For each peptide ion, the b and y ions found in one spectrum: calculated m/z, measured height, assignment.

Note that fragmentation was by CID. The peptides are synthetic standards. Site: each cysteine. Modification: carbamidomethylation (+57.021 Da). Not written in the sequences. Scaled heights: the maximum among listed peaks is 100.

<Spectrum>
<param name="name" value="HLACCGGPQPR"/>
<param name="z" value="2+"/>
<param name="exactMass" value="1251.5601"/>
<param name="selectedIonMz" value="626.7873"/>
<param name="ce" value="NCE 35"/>
<ions>
<pt moz="251.150" height="42" ion="b2+"/>
<pt moz="272.172" height="9" ion="y2+"/>
<pt moz="277.656" height="1" ion="y5++"/>
<pt moz="306.167" height="1" ion="y6++"/>
<pt moz="322.187" height="3" ion="b3+"/>
<pt moz="350.139" height="2" ion="b6++"/>
<pt moz="386.182" height="2" ion="y7++"/>
<pt moz="427.176" height="2" ion="b8++"/>
<pt moz="466.197" height="3" ion="y8++"/>
<pt moz="482.218" height="3" ion="b4+"/>
<pt moz="491.205" height="1" ion="b9++"/>
<pt moz="497.283" height="9" ion="y4+"/>
<pt moz="501.716" height="2" ion="y9++"/>
<pt moz="539.732" height="3" ion="b10++"/>
<pt moz="554.305" height="9" ion="y5+"/>
<pt moz="558.258" height="10" ion="y10++"/>
<pt moz="611.326" height="17" ion="y6+"/>
<pt moz="642.249" height="3" ion="b5+"/>
<pt moz="699.270" height="3" ion="b6+"/>
<pt moz="756.292" height="3" ion="b7+"/>
<pt moz="771.357" height="7" ion="y7+"/>
<pt moz="931.387" height="22" ion="y8+"/>
<pt moz="981.403" height="11" ion="b9+"/>
<pt moz="1002.424" height="100" ion="y9+"/>
<pt moz="1078.456" height="1" ion="b10+"/>
<pt moz="1115.508" height="10" ion="y10+"/>
</ions>
</Spectrum>

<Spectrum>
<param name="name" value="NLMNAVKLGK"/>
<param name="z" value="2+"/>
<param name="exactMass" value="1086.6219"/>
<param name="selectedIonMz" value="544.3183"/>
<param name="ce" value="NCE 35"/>
<ions>
<pt moz="204.134" height="8" ion="y2+"/>
<pt moz="228.134" height="22" ion="b2+"/>
<pt moz="308.213" height="1" ion="y6++"/>
<pt moz="317.218" height="19" ion="y3+"/>
<pt moz="359.175" height="23" ion="b3+"/>
<pt moz="365.235" height="1" ion="y7++"/>
<pt moz="386.213" height="1" ion="b7++"/>
<pt moz="430.755" height="24" ion="y8++"/>
<pt moz="442.755" height="1" ion="b8++"/>
<pt moz="445.313" height="17" ion="y4+"/>
<pt moz="471.265" height="1" ion="b9++"/>
<pt moz="473.218" height="4" ion="b4+"/>
<pt moz="487.297" height="18" ion="y9++"/>
<pt moz="615.419" height="21" ion="y6+"/>
<pt moz="643.323" height="8" ion="b6+"/>
<pt moz="729.462" height="71" ion="y7+"/>
<pt moz="771.418" height="2" ion="b7+"/>
<pt moz="860.502" height="100" ion="y8+"/>
<pt moz="884.502" height="14" ion="b8+"/>
<pt moz="941.524" height="7" ion="b9+"/>
<pt moz="973.586" height="1" ion="y9+"/>
</ions>
</Spectrum>

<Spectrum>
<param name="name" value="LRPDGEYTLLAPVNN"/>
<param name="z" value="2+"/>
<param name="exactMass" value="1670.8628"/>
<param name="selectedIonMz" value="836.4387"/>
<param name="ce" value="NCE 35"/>
<ions>
<pt moz="247.104" height="2" ion="y2+"/>
<pt moz="270.192" height="1" ion="b2+"/>
<pt moz="346.172" height="1" ion="y3+"/>
<pt moz="367.245" height="1" ion="b3+"/>
<pt moz="416.203" height="1" ion="b7++"/>
<pt moz="443.225" height="42" ion="y4+"/>
<pt moz="482.272" height="2" ion="b4+"/>
<pt moz="514.262" height="22" ion="y5+"/>
<pt moz="523.269" height="1" ion="b9++"/>
<pt moz="539.294" height="1" ion="b5+"/>
<pt moz="579.811" height="1" ion="b10++"/>
<pt moz="615.330" height="3" ion="b11++"/>
<pt moz="627.346" height="4" ion="y6+"/>
<pt moz="663.856" height="1" ion="b12++"/>
<pt moz="668.336" height="3" ion="b6+"/>
<pt moz="713.390" height="3" ion="b13++"/>
<pt moz="740.430" height="3" ion="y7+"/>
<pt moz="770.412" height="8" ion="b14++"/>
<pt moz="779.897" height="1" ion="y14++"/>
<pt moz="831.400" height="1" ion="b7+"/>
<pt moz="841.478" height="1" ion="y8+"/>
<pt moz="932.447" height="3" ion="b8+"/>
<pt moz="1004.541" height="1" ion="y9+"/>
<pt moz="1045.531" height="12" ion="b9+"/>
<pt moz="1133.584" height="1" ion="y10+"/>
<pt moz="1158.615" height="43" ion="b10+"/>
<pt moz="1190.605" height="1" ion="y11+"/>
<pt moz="1229.652" height="100" ion="b11+"/>
<pt moz="1326.705" height="1" ion="b12+"/>
<pt moz="1402.685" height="5" ion="y13+"/>
<pt moz="1425.774" height="6" ion="b13+"/>
<pt moz="1539.817" height="1" ion="b14+"/>
</ions>
</Spectrum>

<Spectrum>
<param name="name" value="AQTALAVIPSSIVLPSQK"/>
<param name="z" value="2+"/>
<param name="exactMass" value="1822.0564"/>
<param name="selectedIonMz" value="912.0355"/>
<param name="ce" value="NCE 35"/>
<ions>
<pt moz="275.171" height="1" ion="y2+"/>
<pt moz="301.151" height="1" ion="b3+"/>
<pt moz="362.203" height="1" ion="y3+"/>
<pt moz="372.188" height="1" ion="b4+"/>
<pt moz="459.256" height="26" ion="y4+"/>
<pt moz="479.782" height="1" ion="y9++"/>
<pt moz="485.272" height="3" ion="b5+"/>
<pt moz="528.308" height="2" ion="y10++"/>
<pt moz="556.309" height="4" ion="b6+"/>
<pt moz="572.340" height="10" ion="y5+"/>
<pt moz="634.385" height="1" ion="y12++"/>
<pt moz="655.377" height="19" ion="b7+"/>
<pt moz="671.409" height="4" ion="y6+"/>
<pt moz="726.445" height="1" ion="y14++"/>
<pt moz="761.964" height="1" ion="y15++"/>
<pt moz="768.461" height="36" ion="b8+"/>
<pt moz="784.493" height="2" ion="y7+"/>
<pt moz="865.514" height="1" ion="b9+"/>
<pt moz="871.525" height="1" ion="y8+"/>
<pt moz="876.517" height="1" ion="y17++"/>
<pt moz="952.546" height="1" ion="b10+"/>
<pt moz="958.557" height="2" ion="y9+"/>
<pt moz="1039.578" height="2" ion="b11+"/>
<pt moz="1055.609" height="100" ion="y10+"/>
<pt moz="1152.662" height="3" ion="b12+"/>
<pt moz="1168.694" height="42" ion="y11+"/>
<pt moz="1251.731" height="8" ion="b13+"/>
<pt moz="1267.762" height="15" ion="y12+"/>
<pt moz="1338.799" height="11" ion="y13+"/>
<pt moz="1364.815" height="19" ion="b14+"/>
<pt moz="1451.883" height="3" ion="y14+"/>
<pt moz="1461.868" height="1" ion="b15+"/>
<pt moz="1522.920" height="1" ion="y15+"/>
<pt moz="1548.900" height="1" ion="b16+"/>
<pt moz="1623.968" height="1" ion="y16+"/>
<pt moz="1676.958" height="1" ion="b17+"/>
</ions>
</Spectrum>

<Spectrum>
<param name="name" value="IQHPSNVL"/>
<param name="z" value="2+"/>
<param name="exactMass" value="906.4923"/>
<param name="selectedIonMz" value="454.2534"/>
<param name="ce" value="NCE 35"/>
<ions>
<pt moz="132.102" height="3" ion="y1+"/>
<pt moz="231.170" height="4" ion="y2+"/>
<pt moz="242.150" height="2" ion="b2+"/>
<pt moz="333.682" height="1" ion="y6++"/>
<pt moz="339.172" height="3" ion="b6++"/>
<pt moz="345.213" height="1" ion="y3+"/>
<pt moz="379.209" height="13" ion="b3+"/>
<pt moz="388.706" height="100" ion="b7++"/>
<pt moz="397.711" height="1" ion="y7++"/>
<pt moz="476.262" height="1" ion="b4+"/>
<pt moz="529.298" height="12" ion="y5+"/>
<pt moz="563.294" height="2" ion="b5+"/>
<pt moz="666.357" height="3" ion="y6+"/>
<pt moz="677.337" height="12" ion="b6+"/>
<pt moz="776.405" height="36" ion="b7+"/>
<pt moz="794.416" height="1" ion="y7+"/>
</ions>
</Spectrum>

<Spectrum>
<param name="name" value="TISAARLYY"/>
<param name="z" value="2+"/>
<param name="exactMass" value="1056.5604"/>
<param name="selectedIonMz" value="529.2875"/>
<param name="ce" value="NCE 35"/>
<ions>
<pt moz="182.081" height="11" ion="y1+"/>
<pt moz="215.139" height="25" ion="b2+"/>
<pt moz="302.171" height="3" ion="b3+"/>
<pt moz="343.187" height="1" ion="y5++"/>
<pt moz="345.145" height="9" ion="y2+"/>
<pt moz="357.219" height="1" ion="b7++"/>
<pt moz="373.208" height="2" ion="b4+"/>
<pt moz="422.222" height="5" ion="y7++"/>
<pt moz="438.751" height="16" ion="b8++"/>
<pt moz="444.245" height="1" ion="b5+"/>
<pt moz="458.229" height="2" ion="y3+"/>
<pt moz="478.764" height="1" ion="y8++"/>
<pt moz="600.346" height="4" ion="b6+"/>
<pt moz="614.330" height="4" ion="y4+"/>
<pt moz="685.367" height="8" ion="y5+"/>
<pt moz="713.430" height="12" ion="b7+"/>
<pt moz="756.404" height="6" ion="y6+"/>
<pt moz="843.436" height="100" ion="y7+"/>
<pt moz="876.494" height="34" ion="b8+"/>
</ions>
</Spectrum>

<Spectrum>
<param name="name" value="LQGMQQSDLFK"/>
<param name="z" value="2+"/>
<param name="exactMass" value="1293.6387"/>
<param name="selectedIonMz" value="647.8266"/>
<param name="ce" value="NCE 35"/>
<ions>
<pt moz="242.150" height="17" ion="b2+"/>
<pt moz="294.181" height="6" ion="y2+"/>
<pt moz="299.171" height="8" ion="b3+"/>
<pt moz="305.166" height="1" ion="y5++"/>
<pt moz="369.195" height="1" ion="y6++"/>
<pt moz="407.265" height="7" ion="y3+"/>
<pt moz="430.212" height="5" ion="b4+"/>
<pt moz="433.224" height="2" ion="y7++"/>
<pt moz="522.292" height="6" ion="y4+"/>
<pt moz="527.255" height="2" ion="y9++"/>
<pt moz="558.270" height="5" ion="b5+"/>
<pt moz="591.285" height="23" ion="y10++"/>
<pt moz="609.324" height="13" ion="y5+"/>
<pt moz="686.329" height="3" ion="b6+"/>
<pt moz="737.383" height="14" ion="y6+"/>
<pt moz="773.361" height="2" ion="b7+"/>
<pt moz="865.441" height="20" ion="y7+"/>
<pt moz="888.388" height="6" ion="b8+"/>
<pt moz="996.482" height="6" ion="y8+"/>
<pt moz="1001.472" height="5" ion="b9+"/>
<pt moz="1053.503" height="100" ion="y9+"/>
<pt moz="1148.541" height="9" ion="b10+"/>
<pt moz="1181.562" height="1" ion="y10+"/>
</ions>
</Spectrum>

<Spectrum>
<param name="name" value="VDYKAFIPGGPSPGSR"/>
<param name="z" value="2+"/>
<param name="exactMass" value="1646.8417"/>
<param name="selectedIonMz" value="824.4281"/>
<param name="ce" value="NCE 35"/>
<ions>
<pt moz="262.151" height="1" ion="y2+"/>
<pt moz="319.172" height="1" ion="y3+"/>
<pt moz="357.680" height="1" ion="y8++"/>
<pt moz="378.166" height="2" ion="b3+"/>
<pt moz="406.206" height="1" ion="y9++"/>
<pt moz="416.225" height="2" ion="y4+"/>
<pt moz="503.257" height="1" ion="y5+"/>
<pt moz="506.261" height="3" ion="b4+"/>
<pt moz="536.283" height="1" ion="y11++"/>
<pt moz="571.801" height="1" ion="y12++"/>
<pt moz="573.303" height="1" ion="b11++"/>
<pt moz="577.298" height="8" ion="b5+"/>
<pt moz="600.310" height="2" ion="y6+"/>
<pt moz="635.849" height="7" ion="y13++"/>
<pt moz="657.331" height="3" ion="y7+"/>
<pt moz="665.346" height="1" ion="b13++"/>
<pt moz="714.353" height="3" ion="y8+"/>
<pt moz="717.380" height="57" ion="y14++"/>
<pt moz="724.366" height="12" ion="b6+"/>
<pt moz="737.372" height="1" ion="b15++"/>
<pt moz="774.894" height="1" ion="y15++"/>
<pt moz="811.406" height="100" ion="y9+"/>
<pt moz="837.451" height="35" ion="b7+"/>
<pt moz="924.490" height="19" ion="y10+"/>
<pt moz="934.503" height="1" ion="b8+"/>
<pt moz="991.525" height="2" ion="b9+"/>
<pt moz="1048.546" height="1" ion="b10+"/>
<pt moz="1071.558" height="24" ion="y11+"/>
<pt moz="1142.595" height="25" ion="y12+"/>
<pt moz="1145.599" height="1" ion="b11+"/>
<pt moz="1232.631" height="2" ion="b12+"/>
<pt moz="1270.690" height="1" ion="y13+"/>
<pt moz="1329.684" height="1" ion="b13+"/>
<pt moz="1386.705" height="1" ion="b14+"/>
<pt moz="1433.754" height="1" ion="y14+"/>
<pt moz="1473.737" height="1" ion="b15+"/>
<pt moz="1548.781" height="1" ion="y15+"/>
</ions>
</Spectrum>

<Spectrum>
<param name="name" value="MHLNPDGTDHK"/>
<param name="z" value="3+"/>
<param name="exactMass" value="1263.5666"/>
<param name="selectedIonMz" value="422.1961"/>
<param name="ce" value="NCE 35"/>
<ions>
<pt moz="142.589" height="7" ion="y2++"/>
<pt moz="147.113" height="11" ion="y1+"/>
<pt moz="191.599" height="1" ion="b3++"/>
<pt moz="200.103" height="3" ion="y3++"/>
<pt moz="248.620" height="4" ion="b4++"/>
<pt moz="250.627" height="4" ion="y4++"/>
<pt moz="269.107" height="53" ion="b2+"/>
<pt moz="279.138" height="61" ion="y5++"/>
<pt moz="284.172" height="33" ion="y2+"/>
<pt moz="297.147" height="13" ion="b5++"/>
<pt moz="354.660" height="31" ion="b6++"/>
<pt moz="382.191" height="21" ion="b3+"/>
<pt moz="383.171" height="22" ion="b7++"/>
<pt moz="385.177" height="52" ion="y7++"/>
<pt moz="399.199" height="33" ion="y3+"/>
<pt moz="433.695" height="10" ion="b8++"/>
<pt moz="442.199" height="6" ion="y8++"/>
<pt moz="491.208" height="14" ion="b9++"/>
<pt moz="496.234" height="100" ion="b4+"/>
<pt moz="498.741" height="56" ion="y9++"/>
<pt moz="500.246" height="11" ion="y4+"/>
<pt moz="557.268" height="56" ion="y5+"/>
<pt moz="559.738" height="32" ion="b10++"/>
<pt moz="567.270" height="43" ion="y10++"/>
<pt moz="593.286" height="4" ion="b5+"/>
<pt moz="672.295" height="10" ion="y6+"/>
<pt moz="708.313" height="34" ion="b6+"/>
<pt moz="765.335" height="5" ion="b7+"/>
<pt moz="769.348" height="13" ion="y7+"/>
<pt moz="866.383" height="1" ion="b8+"/>
<pt moz="883.390" height="1" ion="y8+"/>
<pt moz="981.409" height="1" ion="b9+"/>
</ions>
</Spectrum>

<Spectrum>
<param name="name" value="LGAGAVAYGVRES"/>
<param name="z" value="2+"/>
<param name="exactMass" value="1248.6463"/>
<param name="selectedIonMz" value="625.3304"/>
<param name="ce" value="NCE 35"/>
<ions>
<pt moz="235.092" height="1" ion="y2+"/>
<pt moz="242.150" height="2" ion="b3+"/>
<pt moz="299.171" height="3" ion="b4+"/>
<pt moz="370.208" height="15" ion="b5+"/>
<pt moz="391.194" height="30" ion="y3+"/>
<pt moz="391.196" height="30" ion="y7++"/>
<pt moz="440.730" height="1" ion="y8++"/>
<pt moz="469.277" height="28" ion="b6+"/>
<pt moz="476.248" height="1" ion="y9++"/>
<pt moz="490.262" height="12" ion="y4+"/>
<pt moz="504.759" height="1" ion="y10++"/>
<pt moz="508.288" height="19" ion="b11++"/>
<pt moz="540.278" height="24" ion="y11++"/>
<pt moz="540.314" height="24" ion="b7+"/>
<pt moz="547.283" height="56" ion="y5+"/>
<pt moz="568.788" height="2" ion="y12++"/>
<pt moz="572.809" height="29" ion="b12++"/>
<pt moz="703.377" height="22" ion="b8+"/>
<pt moz="710.347" height="63" ion="y6+"/>
<pt moz="760.399" height="7" ion="b9+"/>
<pt moz="781.384" height="100" ion="y7+"/>
<pt moz="859.467" height="20" ion="b10+"/>
<pt moz="880.452" height="45" ion="y8+"/>
<pt moz="951.489" height="6" ion="y9+"/>
<pt moz="1008.511" height="8" ion="y10+"/>
<pt moz="1015.568" height="12" ion="b11+"/>
<pt moz="1079.548" height="2" ion="y11+"/>
<pt moz="1136.569" height="1" ion="y12+"/>
<pt moz="1144.611" height="1" ion="b12+"/>
</ions>
</Spectrum>

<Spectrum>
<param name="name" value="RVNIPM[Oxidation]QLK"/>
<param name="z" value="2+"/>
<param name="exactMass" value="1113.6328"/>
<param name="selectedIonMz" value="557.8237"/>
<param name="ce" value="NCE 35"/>
<ions>
<pt moz="242.156" height="4" ion="b4++"/>
<pt moz="256.177" height="1" ion="b2+"/>
<pt moz="260.197" height="12" ion="y2+"/>
<pt moz="290.682" height="5" ion="b5++"/>
<pt moz="316.675" height="1" ion="y5++"/>
<pt moz="364.200" height="12" ion="b6++"/>
<pt moz="370.220" height="9" ion="b3+"/>
<pt moz="373.217" height="26" ion="y6++"/>
<pt moz="388.255" height="5" ion="y3+"/>
<pt moz="428.229" height="9" ion="b7++"/>
<pt moz="430.239" height="1" ion="y7++"/>
<pt moz="483.304" height="100" ion="b4+"/>
<pt moz="484.771" height="29" ion="b8++"/>
<pt moz="535.291" height="7" ion="y4+"/>
<pt moz="580.357" height="2" ion="b5+"/>
<pt moz="632.344" height="36" ion="y5+"/>
<pt moz="727.392" height="12" ion="b6+"/>
<pt moz="745.428" height="3" ion="y6+"/>
<pt moz="855.451" height="27" ion="b7+"/>
<pt moz="859.471" height="3" ion="y7+"/>
<pt moz="958.539" height="3" ion="y8+"/>
<pt moz="968.535" height="32" ion="b8+"/>
</ions>
</Spectrum>